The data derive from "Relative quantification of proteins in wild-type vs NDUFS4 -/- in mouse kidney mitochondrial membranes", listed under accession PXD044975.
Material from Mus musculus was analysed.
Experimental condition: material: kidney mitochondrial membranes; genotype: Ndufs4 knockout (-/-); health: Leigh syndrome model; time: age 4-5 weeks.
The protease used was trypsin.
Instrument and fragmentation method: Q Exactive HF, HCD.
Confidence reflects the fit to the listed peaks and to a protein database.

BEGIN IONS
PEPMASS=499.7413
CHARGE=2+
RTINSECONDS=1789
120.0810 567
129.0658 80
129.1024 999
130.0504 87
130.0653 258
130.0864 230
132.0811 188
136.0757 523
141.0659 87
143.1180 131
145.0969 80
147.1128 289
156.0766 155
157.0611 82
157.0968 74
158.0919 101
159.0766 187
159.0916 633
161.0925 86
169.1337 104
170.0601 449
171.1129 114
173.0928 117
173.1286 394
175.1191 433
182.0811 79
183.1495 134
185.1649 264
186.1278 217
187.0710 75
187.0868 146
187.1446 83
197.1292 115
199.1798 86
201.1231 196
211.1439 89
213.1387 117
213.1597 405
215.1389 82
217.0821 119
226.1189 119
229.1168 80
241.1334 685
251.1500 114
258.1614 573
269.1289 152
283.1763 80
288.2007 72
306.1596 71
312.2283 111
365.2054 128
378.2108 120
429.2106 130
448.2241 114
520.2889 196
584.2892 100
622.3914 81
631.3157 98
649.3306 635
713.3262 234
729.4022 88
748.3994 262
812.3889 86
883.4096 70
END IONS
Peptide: WVEYVM(ox)R
Probability: 85%
Molecular formula: C46H67N11O12S; Calculated monoisotopic mass: 997.4691 Da; Error: -1.1 ppm; Matched intensity: 29%; Bonds covered: 4 of 6; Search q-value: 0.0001; Precursor neutral mass: 997.468 Da
Peak labels:
- 175.1191: y1
- 584.2892: y4
- 713.3262: y5
- 812.3889: y6
- 158.0919: y1-17
- 520.2889: y4-64
- 649.3306: y5-64
- 748.3994: y6-64
- 258.1614: a2
- 136.0757: imm(Y)
- 159.0916: imm(W)